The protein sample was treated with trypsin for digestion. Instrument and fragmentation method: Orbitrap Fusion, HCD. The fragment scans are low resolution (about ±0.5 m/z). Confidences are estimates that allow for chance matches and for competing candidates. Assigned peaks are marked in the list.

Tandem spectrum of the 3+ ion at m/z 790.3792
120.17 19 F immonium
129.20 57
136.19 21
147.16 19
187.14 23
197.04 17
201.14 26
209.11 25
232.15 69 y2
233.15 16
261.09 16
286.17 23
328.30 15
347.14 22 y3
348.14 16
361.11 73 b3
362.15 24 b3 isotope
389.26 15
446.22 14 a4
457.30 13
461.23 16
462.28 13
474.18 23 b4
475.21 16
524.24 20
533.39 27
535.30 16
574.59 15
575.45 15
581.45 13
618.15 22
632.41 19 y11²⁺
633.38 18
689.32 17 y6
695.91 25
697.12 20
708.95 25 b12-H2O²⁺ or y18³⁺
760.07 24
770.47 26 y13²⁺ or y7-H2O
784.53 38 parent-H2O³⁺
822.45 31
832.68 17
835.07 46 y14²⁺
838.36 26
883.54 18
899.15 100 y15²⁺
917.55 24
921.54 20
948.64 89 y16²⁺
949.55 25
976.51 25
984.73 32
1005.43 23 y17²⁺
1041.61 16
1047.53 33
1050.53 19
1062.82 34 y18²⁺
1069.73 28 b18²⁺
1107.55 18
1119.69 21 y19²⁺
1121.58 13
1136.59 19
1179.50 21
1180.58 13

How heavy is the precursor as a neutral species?
Computed: 2368.116 Da. Method: (m/z − 1.00728) × 3.

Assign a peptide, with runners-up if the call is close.
MNDIVKEFEDRGFVQVDDGR
Conf.: 0.99
Lower-ranked matches: -

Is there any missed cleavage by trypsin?
Yes, 2: after K6 and R11.

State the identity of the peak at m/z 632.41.
At m/z 632.41 the ion is y11²⁺, which denotes the last 11 residues (DRGFVQVDDGR), charge 2+.

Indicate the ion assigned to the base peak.
The peak at m/z 899.15 belongs to y15²⁺, i.e. the last 15 residues (KEFEDRGFVQVDDGR), charge 2+.